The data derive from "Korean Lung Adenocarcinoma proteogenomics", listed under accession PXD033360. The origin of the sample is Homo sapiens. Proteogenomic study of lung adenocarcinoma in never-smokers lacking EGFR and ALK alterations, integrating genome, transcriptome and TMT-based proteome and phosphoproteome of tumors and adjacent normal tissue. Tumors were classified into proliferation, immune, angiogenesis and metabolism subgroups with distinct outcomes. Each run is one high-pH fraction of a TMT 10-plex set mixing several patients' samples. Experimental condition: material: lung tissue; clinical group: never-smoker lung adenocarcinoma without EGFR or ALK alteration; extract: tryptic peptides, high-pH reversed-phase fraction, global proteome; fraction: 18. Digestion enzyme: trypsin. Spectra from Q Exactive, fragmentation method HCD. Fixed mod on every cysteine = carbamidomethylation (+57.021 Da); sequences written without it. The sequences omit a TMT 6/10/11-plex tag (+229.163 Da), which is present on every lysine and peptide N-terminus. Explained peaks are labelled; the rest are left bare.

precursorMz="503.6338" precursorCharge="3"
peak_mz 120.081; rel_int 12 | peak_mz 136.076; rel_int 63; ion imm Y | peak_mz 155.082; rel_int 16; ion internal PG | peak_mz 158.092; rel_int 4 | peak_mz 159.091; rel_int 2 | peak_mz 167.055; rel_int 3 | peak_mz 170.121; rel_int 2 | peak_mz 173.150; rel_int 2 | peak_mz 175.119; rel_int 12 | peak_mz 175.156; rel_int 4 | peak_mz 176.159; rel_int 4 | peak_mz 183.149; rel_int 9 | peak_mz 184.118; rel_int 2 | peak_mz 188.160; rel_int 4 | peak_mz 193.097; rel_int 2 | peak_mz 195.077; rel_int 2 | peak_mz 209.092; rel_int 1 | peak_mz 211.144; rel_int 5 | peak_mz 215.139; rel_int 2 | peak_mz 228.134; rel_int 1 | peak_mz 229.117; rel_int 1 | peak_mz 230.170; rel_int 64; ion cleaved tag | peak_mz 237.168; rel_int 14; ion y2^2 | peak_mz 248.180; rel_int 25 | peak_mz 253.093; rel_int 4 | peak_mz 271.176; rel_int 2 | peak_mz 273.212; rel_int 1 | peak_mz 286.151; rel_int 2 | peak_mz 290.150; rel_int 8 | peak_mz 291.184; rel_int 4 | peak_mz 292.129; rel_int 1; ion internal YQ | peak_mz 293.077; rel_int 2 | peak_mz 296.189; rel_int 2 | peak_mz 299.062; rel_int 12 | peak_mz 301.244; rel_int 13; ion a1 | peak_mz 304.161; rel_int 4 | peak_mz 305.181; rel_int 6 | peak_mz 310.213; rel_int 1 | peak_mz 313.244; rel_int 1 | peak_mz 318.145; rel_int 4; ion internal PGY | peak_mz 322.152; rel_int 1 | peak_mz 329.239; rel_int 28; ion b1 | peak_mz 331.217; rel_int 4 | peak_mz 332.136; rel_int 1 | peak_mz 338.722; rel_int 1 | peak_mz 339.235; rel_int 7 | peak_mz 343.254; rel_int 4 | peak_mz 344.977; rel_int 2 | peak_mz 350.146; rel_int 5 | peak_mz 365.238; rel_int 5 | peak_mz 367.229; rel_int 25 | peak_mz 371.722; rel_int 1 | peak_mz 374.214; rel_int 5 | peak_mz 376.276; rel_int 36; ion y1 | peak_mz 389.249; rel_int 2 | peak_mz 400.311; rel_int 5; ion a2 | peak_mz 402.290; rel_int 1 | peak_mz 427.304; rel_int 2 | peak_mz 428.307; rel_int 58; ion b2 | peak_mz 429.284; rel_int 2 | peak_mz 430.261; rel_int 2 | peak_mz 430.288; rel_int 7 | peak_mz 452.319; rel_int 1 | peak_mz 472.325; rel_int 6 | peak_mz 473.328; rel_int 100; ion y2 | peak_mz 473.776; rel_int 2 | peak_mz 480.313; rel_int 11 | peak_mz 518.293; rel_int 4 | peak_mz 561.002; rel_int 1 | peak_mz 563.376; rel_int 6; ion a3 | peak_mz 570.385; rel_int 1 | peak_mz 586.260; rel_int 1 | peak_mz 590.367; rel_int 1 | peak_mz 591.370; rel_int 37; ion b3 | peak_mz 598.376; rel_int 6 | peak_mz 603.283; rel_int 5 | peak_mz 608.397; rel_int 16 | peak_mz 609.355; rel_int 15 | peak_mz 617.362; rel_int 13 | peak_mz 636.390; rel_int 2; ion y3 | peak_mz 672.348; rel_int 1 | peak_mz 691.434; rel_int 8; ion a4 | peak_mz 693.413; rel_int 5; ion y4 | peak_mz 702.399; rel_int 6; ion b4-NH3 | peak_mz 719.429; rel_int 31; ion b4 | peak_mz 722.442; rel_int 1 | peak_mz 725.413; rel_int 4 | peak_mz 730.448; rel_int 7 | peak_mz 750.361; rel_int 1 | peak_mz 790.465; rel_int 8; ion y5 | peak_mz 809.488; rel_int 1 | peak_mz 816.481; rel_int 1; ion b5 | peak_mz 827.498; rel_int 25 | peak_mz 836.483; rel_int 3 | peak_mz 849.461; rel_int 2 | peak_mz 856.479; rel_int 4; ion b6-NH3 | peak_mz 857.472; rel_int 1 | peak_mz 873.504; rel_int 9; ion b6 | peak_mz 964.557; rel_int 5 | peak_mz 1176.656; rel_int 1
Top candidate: VVYQPGYPK, 99%
Modified residues: only the fixed ones; Elemental formula: C67[13C]8H115N13[15N]2O17; Mass error: -0.6 ppm; Intensity explained: 59%; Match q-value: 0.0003; Protein: Superkiller complex protein 3 (SKIC3, Q6PGP7); Measured neutral mass: 1507.880 Da; Order not shown by the fragments: none
Probable second peptide in the scan: HLEINPDHPIVETLR (4+), giving 175.119 [y1] | 389.249 [y3] | 480.313 [b2] | 518.293 [y4] | 609.355 [b3] | 617.362 [y5] | 722.442 [b4] | 730.448 [y6] | 827.498 [y7] | 836.483 [b5] | 964.557 [y8]